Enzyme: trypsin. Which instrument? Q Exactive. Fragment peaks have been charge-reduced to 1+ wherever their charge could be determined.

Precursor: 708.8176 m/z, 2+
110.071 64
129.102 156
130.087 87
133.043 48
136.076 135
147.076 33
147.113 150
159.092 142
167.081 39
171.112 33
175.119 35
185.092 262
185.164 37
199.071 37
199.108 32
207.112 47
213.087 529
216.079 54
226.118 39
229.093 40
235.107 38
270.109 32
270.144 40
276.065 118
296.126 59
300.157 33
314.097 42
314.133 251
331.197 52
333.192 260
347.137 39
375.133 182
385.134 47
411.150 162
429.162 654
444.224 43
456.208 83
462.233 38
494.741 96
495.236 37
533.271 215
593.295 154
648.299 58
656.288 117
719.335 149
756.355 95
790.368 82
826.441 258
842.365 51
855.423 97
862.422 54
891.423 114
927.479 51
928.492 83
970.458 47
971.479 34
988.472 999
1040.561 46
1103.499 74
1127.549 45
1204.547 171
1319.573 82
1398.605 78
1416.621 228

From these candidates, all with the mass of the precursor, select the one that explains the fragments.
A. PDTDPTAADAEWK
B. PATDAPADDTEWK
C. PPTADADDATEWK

A, that is, PDTDPTAADAEWK. Matching b and y ions: 16 for A, 6 for B and 4 for C.

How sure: secure
Identified fragments: 129.102 (y1-H2O); 130.087 (y1-NH3); 147.113 (y1); 159.092 (Imm-W); 171.112 (internal-PT-CO); 185.092 (a2); 199.108 (internal-PT); 213.087 (b2); 270.144 (internal-PTA); 296.126 (b3-H2O); 314.133 (b3); 333.192 (y2); 411.150 (b4-H2O); 429.162 (b4); 444.224 (y3-H2O); 456.208 (internal-PTAAD); 462.233 (y3); 494.741 (y9++); 533.271 (y4); 648.299 (y5); 719.335 (y6); 790.368 (y7); 891.423 (y8); 970.458 (y9-H2O); 988.472 (y9); 1103.499 (y10); 1204.547 (y11); 1319.573 (y12); 1416.621 (precursor)